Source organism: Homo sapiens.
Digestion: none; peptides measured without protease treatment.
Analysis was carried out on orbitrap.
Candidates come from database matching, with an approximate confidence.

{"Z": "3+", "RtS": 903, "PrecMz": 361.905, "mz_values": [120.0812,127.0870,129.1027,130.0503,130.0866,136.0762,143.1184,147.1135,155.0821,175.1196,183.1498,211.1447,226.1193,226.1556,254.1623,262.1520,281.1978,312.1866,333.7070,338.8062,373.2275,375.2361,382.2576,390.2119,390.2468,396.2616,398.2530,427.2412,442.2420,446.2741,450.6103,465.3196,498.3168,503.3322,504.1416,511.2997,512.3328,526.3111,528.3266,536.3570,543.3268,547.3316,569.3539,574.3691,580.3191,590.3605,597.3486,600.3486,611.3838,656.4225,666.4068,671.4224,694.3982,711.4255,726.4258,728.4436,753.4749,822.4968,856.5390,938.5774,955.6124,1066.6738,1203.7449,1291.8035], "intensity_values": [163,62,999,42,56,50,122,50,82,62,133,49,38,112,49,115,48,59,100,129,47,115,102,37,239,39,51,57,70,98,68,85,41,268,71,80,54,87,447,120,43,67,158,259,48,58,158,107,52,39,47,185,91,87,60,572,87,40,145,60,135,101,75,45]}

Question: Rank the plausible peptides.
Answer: {"KVKGPALSRK": "99%"}

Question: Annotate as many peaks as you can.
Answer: 147.11 -> y1, 390.25 -> y3, 503.33 -> y4, 574.37 -> y5, 671.42 -> y6, 728.44 -> y7, 856.54 -> y8, 955.61 -> y9, 129.10 -> y1-H2O, 130.09 -> y1-NH3, 938.58 -> y9-NH3, 211.14 -> b2-NH3, 396.26 -> b4-NH3, 226.12 -> int. GPA

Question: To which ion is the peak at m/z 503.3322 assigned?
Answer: m/z 503.3322, ion y4, the last 4 residues (LSRK), charge 1+.